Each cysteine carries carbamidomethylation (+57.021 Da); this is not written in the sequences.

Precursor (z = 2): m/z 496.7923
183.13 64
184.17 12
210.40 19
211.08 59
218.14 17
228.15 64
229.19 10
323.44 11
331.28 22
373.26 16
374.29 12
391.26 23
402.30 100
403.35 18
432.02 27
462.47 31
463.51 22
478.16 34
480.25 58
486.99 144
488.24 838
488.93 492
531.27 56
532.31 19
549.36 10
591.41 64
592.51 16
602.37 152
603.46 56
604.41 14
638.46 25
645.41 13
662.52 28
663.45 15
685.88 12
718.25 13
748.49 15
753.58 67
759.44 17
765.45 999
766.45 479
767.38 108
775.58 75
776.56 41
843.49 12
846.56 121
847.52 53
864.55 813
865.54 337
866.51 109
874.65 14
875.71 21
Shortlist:
  KVYAEALAK [0.99]
Modifications: none; Elemental formula: C46H77N11O13; Monoisotopic mass: 991.5702 Da; Matched intensity: 75%; Bond coverage: 8 of 8; Neutral mass: 991.570 Da; Order not fixed by the main ion series: none
Annotation: 331.28 is y3, 402.30 is y4, 531.27 is y5, 602.37 is y6, 765.45 is y7, 864.55 is y8, 228.15 is b2, 391.26 is b3, 591.41 is b5, 662.52 is b6, 775.58 is b7, 846.56 is b8, 211.08 is b2-NH3, 488.24 is p-H2O^2, 403.35 is y4 M+1, 532.31 is y5 M+1, 592.51 is b5 M+1, 603.46 is y6 M+1, 663.45 is b6 M+1, 766.45 is y7 M+1, 776.56 is b7 M+1, 865.54 is y8 M+1

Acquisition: The specimen is from Populus tremula x Populus alba. Sample conditions: strain: INRA 717-1B4; material: leaf; extract: chitin bead affinity pull-down, SDS-PAGE gel slice in-gel tryptic digest. Cleaved with trypsin. Instrument used: LTQ Orbitrap Velos. Fragment masses are of low resolution, good to about 0.5 m/z.